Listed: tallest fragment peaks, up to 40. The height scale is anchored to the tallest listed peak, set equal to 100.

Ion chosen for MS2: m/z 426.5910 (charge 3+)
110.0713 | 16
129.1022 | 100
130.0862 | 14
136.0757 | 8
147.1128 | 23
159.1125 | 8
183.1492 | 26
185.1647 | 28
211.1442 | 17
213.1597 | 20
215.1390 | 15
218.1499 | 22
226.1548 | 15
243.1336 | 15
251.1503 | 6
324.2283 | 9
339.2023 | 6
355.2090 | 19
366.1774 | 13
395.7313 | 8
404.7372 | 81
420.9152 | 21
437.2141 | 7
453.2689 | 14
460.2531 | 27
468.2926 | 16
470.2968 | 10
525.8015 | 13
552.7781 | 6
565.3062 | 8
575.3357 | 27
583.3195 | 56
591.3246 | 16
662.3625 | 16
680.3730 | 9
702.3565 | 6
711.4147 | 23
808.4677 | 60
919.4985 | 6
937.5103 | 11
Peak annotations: 147.1128 y1, 218.1499 y2, 355.2090 y3, 468.2926 y4, 583.3195 y5, 711.4147 y6, 808.4677 y7, 404.7372 y7^2, 937.5103 y8, 525.8015 y9^2, 575.3357 y10^2, 470.2968 b4, 129.1022 y1-H2O, 130.0862 y1-NH3, 565.3062 y5-H2O, 395.7313 y7-H2O^2, 919.4985 y8-H2O, 460.2531 y8-H2O^2, 211.1442 b2-NH3, 324.2283 b3-NH3, 453.2689 b4-NH3, 420.9152 precursor-NH3^3, 185.1647 internal VI-CO, 213.1597 internal VI, 215.1390 internal IE-CO, 226.1548 internal PK, 243.1336 internal IE, 251.1503 internal IH, 366.1774 internal DIH, 437.2141 internal DIHA, 591.3246 internal PKDIH, 662.3625 internal PKDIHA, 110.0713 imm H
Shortlist:
* KVIEPKDIHAK (confident)
Mods: none
Formula: C58H100N16O16
Precursor mass error: +0.7 ppm
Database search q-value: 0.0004
Protein match: Methanethiol oxidase (SELENBP1, Q13228)
Position in protein: 120-130
Taxon: Homo sapiens
Observed mass: 1276.751 Da

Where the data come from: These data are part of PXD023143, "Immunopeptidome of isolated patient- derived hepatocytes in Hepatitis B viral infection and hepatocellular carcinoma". The sample was prepared from Homo sapiens. The sample: extract: HLA-I bound peptides (immunoprecipitation). Protease treatment was omitted before the peptides were measured. Setup: Orbitrap Fusion Lumos, HCD.